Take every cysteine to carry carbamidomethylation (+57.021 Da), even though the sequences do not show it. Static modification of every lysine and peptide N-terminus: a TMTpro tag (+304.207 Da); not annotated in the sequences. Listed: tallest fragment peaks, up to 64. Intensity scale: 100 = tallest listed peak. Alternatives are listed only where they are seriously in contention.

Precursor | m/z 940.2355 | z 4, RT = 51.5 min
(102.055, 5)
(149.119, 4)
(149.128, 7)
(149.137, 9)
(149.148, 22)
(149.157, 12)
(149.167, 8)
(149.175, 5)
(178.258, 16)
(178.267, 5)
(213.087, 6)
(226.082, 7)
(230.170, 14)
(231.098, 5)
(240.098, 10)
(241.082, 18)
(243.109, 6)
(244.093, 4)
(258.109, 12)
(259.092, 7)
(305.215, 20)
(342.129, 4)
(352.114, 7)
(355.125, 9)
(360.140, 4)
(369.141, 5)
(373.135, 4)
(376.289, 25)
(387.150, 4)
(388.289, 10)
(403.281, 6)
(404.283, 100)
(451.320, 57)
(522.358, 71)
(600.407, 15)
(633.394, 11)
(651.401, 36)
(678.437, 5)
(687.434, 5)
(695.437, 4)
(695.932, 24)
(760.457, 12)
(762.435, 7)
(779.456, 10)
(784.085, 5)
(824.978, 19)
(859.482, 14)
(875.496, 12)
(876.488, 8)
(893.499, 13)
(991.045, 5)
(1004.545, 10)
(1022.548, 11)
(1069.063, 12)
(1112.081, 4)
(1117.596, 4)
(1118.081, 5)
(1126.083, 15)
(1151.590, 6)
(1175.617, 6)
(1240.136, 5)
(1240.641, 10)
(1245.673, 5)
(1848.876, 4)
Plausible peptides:
#1 VPVSGDVKEETEEENVEQEENQEAK 99%
Formula: C140[13C]21H260N34[15N]6O61
Backbone bonds with an ion: 20 of 24
Protein match: Nebulette (Nebl, Q0II04)
Protein's organism: Mus musculus
Stretches of unproven order: P2-V3, G5-D6, V7-K8
Ions assigned:
y1: 451.320
y2: 522.358
y3: 651.401
y4: 779.456
y5: 893.499
y6: 1022.548
y7: 1151.590
b1: 404.283
b3: 600.407
b4: 687.434
b6: 859.482
b8^2: 695.932
b9^2: 760.457
b10^2: 824.978
b11^2: 875.496
b13^2: 1004.545
b14^2: 1069.063
b15^2: 1126.083
b16^2: 1175.617
b17^2: 1240.136
y3-H2O: 633.394
y4-NH3: 762.435
y5-NH3: 876.488
a1: 376.289
internal ET-H2O: 213.087
internal EN-H2O: 226.082
internal ET: 231.098
internal EQ-H2O: 240.098
internal EE-H2O: 241.082
internal NQ: 243.109
internal EN: 244.093
internal EQ: 258.109
internal EE: 259.092
internal EET-H2O: 342.129
internal EEN-H2O: 355.125
internal EET: 360.140
internal EQE-H2O: 369.141
internal EEN: 373.135
internal EQE: 387.150
imm. E: 102.055
cleaved tag: 305.215
b17^2 iso1: 1240.641

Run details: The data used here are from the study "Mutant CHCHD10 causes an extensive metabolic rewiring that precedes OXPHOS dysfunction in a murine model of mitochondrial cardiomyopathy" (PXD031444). Sample source (organism): Mus musculus. Conditions of this sample: material: heart. Protease used: trypsin. Instrument = Orbitrap Fusion Lumos; fragmentation = HCD.